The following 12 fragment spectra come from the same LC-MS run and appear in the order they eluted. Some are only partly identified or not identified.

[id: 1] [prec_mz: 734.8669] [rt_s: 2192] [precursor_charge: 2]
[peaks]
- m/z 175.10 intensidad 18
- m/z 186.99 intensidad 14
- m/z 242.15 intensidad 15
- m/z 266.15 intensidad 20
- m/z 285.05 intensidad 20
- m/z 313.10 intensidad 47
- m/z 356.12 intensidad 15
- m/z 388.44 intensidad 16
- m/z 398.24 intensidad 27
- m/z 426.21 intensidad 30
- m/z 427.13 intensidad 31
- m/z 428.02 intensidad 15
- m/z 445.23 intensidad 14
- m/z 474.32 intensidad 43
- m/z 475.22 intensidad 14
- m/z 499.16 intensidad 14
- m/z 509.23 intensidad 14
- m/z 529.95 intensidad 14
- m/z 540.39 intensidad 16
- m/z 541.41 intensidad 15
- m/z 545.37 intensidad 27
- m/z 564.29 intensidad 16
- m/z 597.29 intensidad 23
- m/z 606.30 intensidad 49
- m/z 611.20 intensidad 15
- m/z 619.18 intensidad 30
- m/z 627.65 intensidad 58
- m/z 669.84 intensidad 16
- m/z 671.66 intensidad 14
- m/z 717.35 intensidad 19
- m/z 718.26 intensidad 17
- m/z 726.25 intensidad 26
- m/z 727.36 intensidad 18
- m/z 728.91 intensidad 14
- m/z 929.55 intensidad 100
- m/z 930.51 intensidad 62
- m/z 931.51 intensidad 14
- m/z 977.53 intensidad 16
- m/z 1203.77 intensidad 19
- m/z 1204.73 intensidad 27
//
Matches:
- (+43.01)-ASGPAIGQQAAGQNR | good, 90%
Monoisotopic mass: 1467.7179 Da | Precursor error: +0.9 ppm | Share of listed intensity explained: 46% | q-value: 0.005 | Protein match: Putative NADH dehydrogenase (Ubiquinone) 1 alpha subcomplex (TK0001_4682, A0A2N9AVD7) | Organism: Methylorubrum extorquens | Order taken from the database: A1-G3, Q8-A10, G12-N14
Explained peaks: y1 (175.10); b3-17 (242.15); b4 (356.12); b5 (427.13); y4 (474.32); y4 isotope (475.22); b6 (540.39); y5 (545.37); b7 (597.29); y12(2+) (606.30); precursor-18(2+) (726.25); y9 (929.55); y9 isotope (930.51); b11-18 (977.53)

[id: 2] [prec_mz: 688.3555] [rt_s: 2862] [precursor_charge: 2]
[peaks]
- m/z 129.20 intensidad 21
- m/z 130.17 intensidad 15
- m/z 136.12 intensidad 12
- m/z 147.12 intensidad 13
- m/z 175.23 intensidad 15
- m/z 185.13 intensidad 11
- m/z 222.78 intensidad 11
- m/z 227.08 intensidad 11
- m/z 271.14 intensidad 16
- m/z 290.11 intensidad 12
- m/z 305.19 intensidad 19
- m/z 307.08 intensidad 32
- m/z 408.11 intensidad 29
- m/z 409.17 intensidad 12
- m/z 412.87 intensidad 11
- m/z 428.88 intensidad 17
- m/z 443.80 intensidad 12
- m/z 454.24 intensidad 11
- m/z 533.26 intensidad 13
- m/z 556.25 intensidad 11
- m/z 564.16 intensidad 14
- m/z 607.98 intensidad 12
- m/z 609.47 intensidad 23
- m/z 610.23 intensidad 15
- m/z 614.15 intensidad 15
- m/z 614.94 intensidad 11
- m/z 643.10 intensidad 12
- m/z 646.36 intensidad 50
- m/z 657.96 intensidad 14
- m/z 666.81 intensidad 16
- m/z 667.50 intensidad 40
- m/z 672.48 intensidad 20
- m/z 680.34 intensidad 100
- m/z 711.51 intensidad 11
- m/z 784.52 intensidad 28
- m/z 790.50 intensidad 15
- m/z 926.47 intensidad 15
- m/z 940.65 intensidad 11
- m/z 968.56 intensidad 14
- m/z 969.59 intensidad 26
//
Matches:
- (+43.01)-DRLQVEAITC(+57.02)K | tentative, 40%
Explained peaks: y1-18 (129.20); y1 (147.12); y2-17 (290.11); y2 (307.08); y3 (408.11); b4 (556.25); y10(2+) (609.47); precursor-17(2+) (680.34); b6 (784.52); b8 (968.56)

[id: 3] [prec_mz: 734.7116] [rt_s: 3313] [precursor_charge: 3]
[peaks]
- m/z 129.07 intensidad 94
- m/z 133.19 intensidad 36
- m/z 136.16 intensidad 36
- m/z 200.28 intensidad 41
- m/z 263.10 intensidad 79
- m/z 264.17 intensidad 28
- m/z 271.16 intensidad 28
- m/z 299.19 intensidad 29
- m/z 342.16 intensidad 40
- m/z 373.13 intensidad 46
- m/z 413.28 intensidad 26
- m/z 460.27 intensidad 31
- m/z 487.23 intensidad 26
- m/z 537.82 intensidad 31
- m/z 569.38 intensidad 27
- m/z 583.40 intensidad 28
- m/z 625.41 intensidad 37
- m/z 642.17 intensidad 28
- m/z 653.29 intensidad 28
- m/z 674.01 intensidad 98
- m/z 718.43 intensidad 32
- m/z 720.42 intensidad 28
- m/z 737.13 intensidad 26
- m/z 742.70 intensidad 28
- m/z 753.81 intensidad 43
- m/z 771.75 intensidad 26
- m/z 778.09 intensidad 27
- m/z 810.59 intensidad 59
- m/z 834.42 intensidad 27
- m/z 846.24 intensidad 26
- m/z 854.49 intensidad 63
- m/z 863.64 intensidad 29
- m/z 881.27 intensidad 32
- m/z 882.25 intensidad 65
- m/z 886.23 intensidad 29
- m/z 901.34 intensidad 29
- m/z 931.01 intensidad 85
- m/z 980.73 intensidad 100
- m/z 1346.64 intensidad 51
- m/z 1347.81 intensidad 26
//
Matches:
- AK(+43.01)VVAALC(+57.02)PAEGEQKFSPEK | fair, 70%
Explained peaks: y1-18 (129.07); b3 (342.16); y3 (373.13); a4 (413.28); y4 (460.27); b6 (583.40); y11(2+) (625.41); y12(2+) (674.01); y13(2+) (753.81); y14(2+) (810.59); y15(2+) (846.24); b16-17(2+) or y7 (863.64); y16(2+) (881.27); y17(2+) (931.01); y18(2+) (980.73); y12 (1346.64); y12 isotope (1347.81)

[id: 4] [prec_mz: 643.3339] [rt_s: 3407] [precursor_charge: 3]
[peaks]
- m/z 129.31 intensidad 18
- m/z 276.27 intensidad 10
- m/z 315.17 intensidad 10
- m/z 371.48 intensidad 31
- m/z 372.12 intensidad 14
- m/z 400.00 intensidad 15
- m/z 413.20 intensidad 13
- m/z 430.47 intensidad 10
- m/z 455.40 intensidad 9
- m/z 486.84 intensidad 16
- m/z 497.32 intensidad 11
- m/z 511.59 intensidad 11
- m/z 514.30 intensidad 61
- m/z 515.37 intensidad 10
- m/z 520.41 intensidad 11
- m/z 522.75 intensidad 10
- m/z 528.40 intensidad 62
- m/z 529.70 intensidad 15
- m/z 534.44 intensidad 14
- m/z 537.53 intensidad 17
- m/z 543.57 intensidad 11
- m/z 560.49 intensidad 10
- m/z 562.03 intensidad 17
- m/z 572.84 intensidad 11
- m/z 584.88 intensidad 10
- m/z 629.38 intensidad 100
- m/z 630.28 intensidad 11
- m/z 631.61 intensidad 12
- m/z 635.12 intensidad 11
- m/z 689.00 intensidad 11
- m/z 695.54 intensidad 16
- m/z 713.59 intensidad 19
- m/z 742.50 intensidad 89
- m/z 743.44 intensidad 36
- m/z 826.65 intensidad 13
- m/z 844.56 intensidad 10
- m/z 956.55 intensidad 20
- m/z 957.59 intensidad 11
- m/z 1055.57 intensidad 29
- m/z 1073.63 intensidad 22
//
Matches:
- EYHLSTIQTILN(+0.98)THTR | firm, 98%
Monoisotopic mass: 1926.9799 Da | Precursor error: -0.0 ppm | Share of listed intensity explained: 66% | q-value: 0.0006 | Order taken from the database: E1-T6, T15-R16
Explained peaks: y2 (276.27); y5(2+) (315.17); y10(3+) (400.00); y3 (413.20); b8(2+) (486.84); y4-17 (497.32); y4 (514.30); y4 isotope (515.37); b9-18(2+) (528.40); b9(2+) (537.53); b10-18(2+) (584.88); y5 (629.38); y6 (742.50); y6 isotope (743.44); b7 (844.56); y8 (956.55); y8 isotope (957.59); b9-18 (1055.57); b9 (1073.63)

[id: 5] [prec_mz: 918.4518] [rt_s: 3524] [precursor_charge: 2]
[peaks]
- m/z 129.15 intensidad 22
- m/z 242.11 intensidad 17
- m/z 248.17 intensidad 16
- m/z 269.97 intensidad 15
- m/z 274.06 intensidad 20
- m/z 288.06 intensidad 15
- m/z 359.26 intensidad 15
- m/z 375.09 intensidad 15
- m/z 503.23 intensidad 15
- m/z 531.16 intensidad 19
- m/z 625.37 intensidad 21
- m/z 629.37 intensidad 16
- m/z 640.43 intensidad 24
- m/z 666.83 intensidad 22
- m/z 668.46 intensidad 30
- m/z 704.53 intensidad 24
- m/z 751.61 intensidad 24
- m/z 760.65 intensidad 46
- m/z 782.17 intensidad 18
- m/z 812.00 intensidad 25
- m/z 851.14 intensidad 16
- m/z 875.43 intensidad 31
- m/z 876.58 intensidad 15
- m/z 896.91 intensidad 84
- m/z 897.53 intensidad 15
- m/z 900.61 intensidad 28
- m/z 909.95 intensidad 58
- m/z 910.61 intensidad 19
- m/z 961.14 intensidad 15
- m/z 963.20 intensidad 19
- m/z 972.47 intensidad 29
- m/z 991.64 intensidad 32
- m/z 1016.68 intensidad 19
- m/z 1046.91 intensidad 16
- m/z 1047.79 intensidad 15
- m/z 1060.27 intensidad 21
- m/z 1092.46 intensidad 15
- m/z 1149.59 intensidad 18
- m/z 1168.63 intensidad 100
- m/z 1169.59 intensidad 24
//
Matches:
- (+43.01)-MVEAGHPVPDAAGIEATK | speculative, 30%
Explained peaks: y1-18 (129.15); y2 (248.17); b2 (274.06); a3 (375.09); a5 (503.23); b5 (531.16); b6 (668.46); y8 (760.65); y16(2+) (782.17); y9 (875.43); y9 isotope (876.58); y10 (972.47); y12 (1168.63); y12 isotope (1169.59)

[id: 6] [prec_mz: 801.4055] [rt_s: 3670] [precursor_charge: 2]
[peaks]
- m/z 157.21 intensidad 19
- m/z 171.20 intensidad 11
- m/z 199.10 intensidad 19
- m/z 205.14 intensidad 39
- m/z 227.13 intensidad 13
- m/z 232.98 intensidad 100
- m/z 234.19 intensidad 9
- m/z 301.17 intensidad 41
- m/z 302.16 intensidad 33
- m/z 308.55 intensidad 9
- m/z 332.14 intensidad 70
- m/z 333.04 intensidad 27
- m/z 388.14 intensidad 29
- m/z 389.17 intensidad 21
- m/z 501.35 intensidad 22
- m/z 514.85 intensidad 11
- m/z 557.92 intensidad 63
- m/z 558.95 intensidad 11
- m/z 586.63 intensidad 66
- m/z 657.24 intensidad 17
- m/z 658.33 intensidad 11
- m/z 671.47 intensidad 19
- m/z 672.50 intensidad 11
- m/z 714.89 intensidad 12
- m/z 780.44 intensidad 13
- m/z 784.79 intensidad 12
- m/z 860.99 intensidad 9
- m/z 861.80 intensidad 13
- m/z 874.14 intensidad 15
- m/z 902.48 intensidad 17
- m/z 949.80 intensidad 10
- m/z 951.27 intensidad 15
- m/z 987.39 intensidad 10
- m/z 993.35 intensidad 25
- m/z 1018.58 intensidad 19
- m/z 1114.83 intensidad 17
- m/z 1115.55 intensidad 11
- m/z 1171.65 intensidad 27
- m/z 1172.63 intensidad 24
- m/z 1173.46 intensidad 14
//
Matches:
- TMVVGPN(+0.98)C(+57.02)AGIISPGK | firm, 98%
Monoisotopic mass: 1600.7953 Da | Precursor error: +0.7 ppm | Share of listed intensity explained: 57% | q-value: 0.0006 | Protein match: Succinate--CoA ligase [ADP-forming] subunit alpha (mtkB, A0A1S1P988) | Organism: Methylorubrum extorquens | Order taken from the database: T1-M2, P6-N7, C8-A9, G10-I11, P14-K16
Explained peaks: a2 (205.14); b2 (232.98); y3 (301.17); b3 (332.14); y4 (388.14); y5 (501.35); y11(2+) (557.92); y12(2+) (586.63); y7 (671.47); y7 isotope (672.50); y9 (902.48); y12 (1171.65); y12 isotope (1172.63)

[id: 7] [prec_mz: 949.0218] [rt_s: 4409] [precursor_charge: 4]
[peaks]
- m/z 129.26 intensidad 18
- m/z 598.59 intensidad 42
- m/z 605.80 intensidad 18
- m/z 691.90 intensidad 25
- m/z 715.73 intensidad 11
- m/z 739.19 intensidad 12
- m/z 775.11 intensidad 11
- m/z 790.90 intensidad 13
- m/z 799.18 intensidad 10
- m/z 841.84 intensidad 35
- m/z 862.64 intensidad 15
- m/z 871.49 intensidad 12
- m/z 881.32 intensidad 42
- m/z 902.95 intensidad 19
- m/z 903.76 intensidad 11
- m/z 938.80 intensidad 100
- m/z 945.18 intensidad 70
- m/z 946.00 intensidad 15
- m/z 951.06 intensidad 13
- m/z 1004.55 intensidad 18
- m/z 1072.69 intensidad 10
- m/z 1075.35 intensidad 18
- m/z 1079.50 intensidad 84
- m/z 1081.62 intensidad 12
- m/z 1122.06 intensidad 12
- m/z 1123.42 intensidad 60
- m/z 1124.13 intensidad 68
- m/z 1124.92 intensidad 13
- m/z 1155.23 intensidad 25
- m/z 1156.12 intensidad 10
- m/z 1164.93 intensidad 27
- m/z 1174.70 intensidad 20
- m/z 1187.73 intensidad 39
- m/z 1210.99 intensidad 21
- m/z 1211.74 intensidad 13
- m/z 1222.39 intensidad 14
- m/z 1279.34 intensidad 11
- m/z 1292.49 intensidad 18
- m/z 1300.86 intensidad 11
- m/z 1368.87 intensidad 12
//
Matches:
- (+43.01)-AASGTKPNALQQPLKPSPELAAIVGDNPLPRGEVVSK | speculative, 25%
Explained peaks: y11(2+) (598.59); b12(2+) (605.80); b15(2+) (775.11); y8 (871.49); y10 (1081.62); y22(2+) (1123.42); y34(3+) (1174.70); y25(2+) (1292.49)

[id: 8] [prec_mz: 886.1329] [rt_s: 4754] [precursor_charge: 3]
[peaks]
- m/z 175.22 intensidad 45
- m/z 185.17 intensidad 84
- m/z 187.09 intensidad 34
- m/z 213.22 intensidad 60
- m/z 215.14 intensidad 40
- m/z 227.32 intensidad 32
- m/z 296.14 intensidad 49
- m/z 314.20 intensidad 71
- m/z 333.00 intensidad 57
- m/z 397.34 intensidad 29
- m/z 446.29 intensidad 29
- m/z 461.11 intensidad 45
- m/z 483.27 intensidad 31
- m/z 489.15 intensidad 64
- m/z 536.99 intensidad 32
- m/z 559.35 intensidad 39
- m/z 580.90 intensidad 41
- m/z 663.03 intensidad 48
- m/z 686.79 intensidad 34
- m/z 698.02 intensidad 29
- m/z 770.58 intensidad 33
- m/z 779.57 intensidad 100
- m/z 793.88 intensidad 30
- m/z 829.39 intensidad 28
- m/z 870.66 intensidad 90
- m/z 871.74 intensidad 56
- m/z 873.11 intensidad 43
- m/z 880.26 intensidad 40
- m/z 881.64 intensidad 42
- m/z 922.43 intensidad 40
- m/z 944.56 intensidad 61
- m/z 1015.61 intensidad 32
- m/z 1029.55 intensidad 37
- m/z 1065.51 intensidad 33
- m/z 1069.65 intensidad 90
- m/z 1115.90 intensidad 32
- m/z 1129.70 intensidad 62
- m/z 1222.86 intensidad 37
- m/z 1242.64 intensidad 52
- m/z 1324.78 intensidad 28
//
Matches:
- LVTLTADVVSAYVSN(+0.98)NHVQSAELPK | tentative, 45%
- LVTLTADVVSAYVSNN(+0.98)HVQSAELPK | speculative, 35%
Explained peaks (first sequence): a2 (185.17); b2 (213.22); b3 (314.20); y12(2+) (663.03); y19(3+) (686.79); y14(2+) (793.88); y15(2+) (829.39); y16(2+) (873.11); precursor-18(3+) (880.26); y17(2+) (922.43); y19(2+) (1029.55); y20(2+) (1065.51); y21(2+) (1115.90); y23(2+) (1222.86); y12 (1324.78)

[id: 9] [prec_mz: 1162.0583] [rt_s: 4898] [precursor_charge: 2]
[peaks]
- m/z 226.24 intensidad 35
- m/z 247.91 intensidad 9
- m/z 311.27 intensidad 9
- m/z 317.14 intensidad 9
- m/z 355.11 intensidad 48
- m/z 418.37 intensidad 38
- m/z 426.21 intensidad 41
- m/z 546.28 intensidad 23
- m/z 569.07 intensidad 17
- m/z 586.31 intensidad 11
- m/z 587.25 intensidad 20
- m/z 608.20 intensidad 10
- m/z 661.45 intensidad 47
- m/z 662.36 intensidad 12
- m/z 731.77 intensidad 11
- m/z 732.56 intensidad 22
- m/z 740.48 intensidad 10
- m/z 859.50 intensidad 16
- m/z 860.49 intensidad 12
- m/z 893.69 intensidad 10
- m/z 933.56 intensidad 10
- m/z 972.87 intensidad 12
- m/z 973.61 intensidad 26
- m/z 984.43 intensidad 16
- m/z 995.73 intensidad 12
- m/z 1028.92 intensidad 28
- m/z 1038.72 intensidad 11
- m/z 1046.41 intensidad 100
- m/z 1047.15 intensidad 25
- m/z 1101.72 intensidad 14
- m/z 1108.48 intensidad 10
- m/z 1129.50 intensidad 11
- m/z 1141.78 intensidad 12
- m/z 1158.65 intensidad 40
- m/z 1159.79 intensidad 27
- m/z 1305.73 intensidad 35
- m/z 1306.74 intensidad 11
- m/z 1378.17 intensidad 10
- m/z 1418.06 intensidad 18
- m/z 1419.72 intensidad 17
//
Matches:
- MTPQEAC(+57.02)SLFGQLQAN(+0.98)GATGIK | firm, 98%
Monoisotopic mass: 2322.0984 Da | Precursor error: +1.6 ppm | Share of listed intensity explained: 52% | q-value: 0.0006 | Protein match: Uncharacterized protein (BK022_27555, A0A1S1NKF1) | Organism: Methylorubrum extorquens | Order taken from the database: M1-T2, P3-Q4, A6-L9, G17-A18, G20-K22
Explained peaks: y3 (317.14); y4 (418.37); y6 (546.28); b5 (587.25); y7 (661.45); y7 isotope (662.36); y8 (732.56); y9 (860.49); y18(2+) (933.56); y10 (973.61); y20(2+) (1046.41); y11 (1101.72); y12 (1158.65); y12 isotope (1159.79); y13 (1305.73); y13 isotope (1306.74)

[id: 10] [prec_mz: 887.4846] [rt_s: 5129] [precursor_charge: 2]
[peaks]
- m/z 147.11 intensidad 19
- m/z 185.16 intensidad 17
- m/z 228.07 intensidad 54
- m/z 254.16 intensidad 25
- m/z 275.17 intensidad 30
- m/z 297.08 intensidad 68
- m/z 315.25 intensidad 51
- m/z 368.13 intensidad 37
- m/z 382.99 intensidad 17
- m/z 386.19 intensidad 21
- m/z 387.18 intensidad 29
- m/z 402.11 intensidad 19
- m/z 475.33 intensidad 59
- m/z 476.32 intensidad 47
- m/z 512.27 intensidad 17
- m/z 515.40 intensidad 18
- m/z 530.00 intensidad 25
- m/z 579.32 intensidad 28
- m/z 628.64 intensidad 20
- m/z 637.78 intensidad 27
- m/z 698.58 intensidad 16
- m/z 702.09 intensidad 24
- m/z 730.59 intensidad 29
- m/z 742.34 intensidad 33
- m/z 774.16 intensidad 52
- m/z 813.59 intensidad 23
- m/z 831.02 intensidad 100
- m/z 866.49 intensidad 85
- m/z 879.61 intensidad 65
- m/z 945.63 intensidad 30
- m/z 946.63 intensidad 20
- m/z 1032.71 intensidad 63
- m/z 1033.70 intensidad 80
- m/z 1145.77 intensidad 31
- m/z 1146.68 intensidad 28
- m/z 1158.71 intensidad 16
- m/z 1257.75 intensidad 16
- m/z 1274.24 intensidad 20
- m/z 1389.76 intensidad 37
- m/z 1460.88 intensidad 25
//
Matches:
- (+43.01)-ALSADQLSDELISLKK | good, 85%
Monoisotopic mass: 1772.9520 Da | Precursor error: +1.5 ppm | Share of listed intensity explained: 50% | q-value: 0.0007 | Protein match: Large ribosomal subunit protein uL29 (rpmC, A0A1S1P9L8) | Organism: Methylorubrum extorquens | Order taken from the database: A1-L2, D9-I12, S13-L14
Explained peaks: y1 (147.11); b2 (228.07); y2 (275.17); b3-18 (297.08); b3 (315.25); b4-18 (368.13); b4 (386.19); y4 (475.33); y11-18(2+) (628.64); y11(2+) (637.78); y13(2+) (730.59); b7 (742.34); y14(2+) (774.16); y7-17 (813.59); y8 (945.63); y8 isotope (946.63); y9 (1032.71); y10 (1145.77); y10 isotope (1146.68); a11 (1158.71)

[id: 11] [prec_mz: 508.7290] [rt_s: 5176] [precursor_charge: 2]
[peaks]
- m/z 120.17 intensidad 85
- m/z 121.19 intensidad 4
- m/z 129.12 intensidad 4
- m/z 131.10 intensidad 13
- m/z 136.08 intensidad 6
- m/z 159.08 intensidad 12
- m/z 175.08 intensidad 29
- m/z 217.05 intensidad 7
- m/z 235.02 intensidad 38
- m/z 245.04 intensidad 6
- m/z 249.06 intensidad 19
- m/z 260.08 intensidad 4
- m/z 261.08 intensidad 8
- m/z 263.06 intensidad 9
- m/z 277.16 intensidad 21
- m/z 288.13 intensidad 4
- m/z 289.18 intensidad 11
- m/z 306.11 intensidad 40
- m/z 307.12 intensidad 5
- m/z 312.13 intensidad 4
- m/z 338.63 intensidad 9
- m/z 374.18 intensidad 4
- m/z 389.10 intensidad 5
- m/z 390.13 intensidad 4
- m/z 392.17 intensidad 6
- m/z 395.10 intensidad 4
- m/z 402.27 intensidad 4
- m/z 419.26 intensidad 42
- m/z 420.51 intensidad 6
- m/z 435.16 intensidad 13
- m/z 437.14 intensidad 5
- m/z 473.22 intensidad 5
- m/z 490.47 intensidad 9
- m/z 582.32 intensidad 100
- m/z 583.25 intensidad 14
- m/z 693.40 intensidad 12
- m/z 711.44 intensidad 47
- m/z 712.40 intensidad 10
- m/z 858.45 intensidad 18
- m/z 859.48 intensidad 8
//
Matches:
- (+43.01)-DFEYLMR | good, 90%
Monoisotopic mass: 1015.4433 Da | Precursor error: +0.1 ppm | Share of listed intensity explained: 71% | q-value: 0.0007 | Protein match: Ribonuclease E (rne, A0AAX3WBP7) | Organism: Methylorubrum extorquens | Order taken from the database: L5-M6
Explained peaks: imm F (120.17); a1 (131.10); imm Y (136.08); b1 (159.08); y1 (175.08); y2-17 (289.18); b2 or y2 (306.11); y3-17 (402.27); y3 (419.26); b3 (435.16); y4 (582.32); y4 isotope (583.25); y5-18 or b5-18 (693.40); y5 (711.44); y5 isotope (712.40); y6 (858.45); y6 isotope (859.48)

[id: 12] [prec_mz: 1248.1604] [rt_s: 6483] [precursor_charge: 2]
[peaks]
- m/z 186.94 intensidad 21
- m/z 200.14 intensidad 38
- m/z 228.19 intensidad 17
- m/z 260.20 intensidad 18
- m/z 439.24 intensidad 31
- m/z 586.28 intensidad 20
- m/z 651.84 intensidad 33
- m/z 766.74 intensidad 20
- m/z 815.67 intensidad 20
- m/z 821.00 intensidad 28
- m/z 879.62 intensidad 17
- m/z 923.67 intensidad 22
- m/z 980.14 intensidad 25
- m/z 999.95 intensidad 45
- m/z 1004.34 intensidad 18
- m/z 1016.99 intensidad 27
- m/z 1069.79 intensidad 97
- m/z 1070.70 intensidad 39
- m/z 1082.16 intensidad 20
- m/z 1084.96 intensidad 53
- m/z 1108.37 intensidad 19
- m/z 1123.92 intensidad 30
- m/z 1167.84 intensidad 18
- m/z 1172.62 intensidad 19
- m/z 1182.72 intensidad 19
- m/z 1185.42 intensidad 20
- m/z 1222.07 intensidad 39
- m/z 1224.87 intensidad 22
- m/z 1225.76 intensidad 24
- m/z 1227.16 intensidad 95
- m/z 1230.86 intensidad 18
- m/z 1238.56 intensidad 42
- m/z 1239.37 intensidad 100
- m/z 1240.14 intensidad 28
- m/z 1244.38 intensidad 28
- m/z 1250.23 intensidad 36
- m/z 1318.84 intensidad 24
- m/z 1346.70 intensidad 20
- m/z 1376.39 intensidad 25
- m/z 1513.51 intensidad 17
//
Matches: not identified

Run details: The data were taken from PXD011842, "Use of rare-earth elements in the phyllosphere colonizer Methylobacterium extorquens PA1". The sample was prepared from Methylorubrum extorquens PA1. Experimental condition: strain: PA1; material: bacterial cells. Proteins were proteolysed with trypsin. Fragment spectra were generated by HCD and measured on Orbitrap Fusion. Fragment tolerance: 0.5 m/z.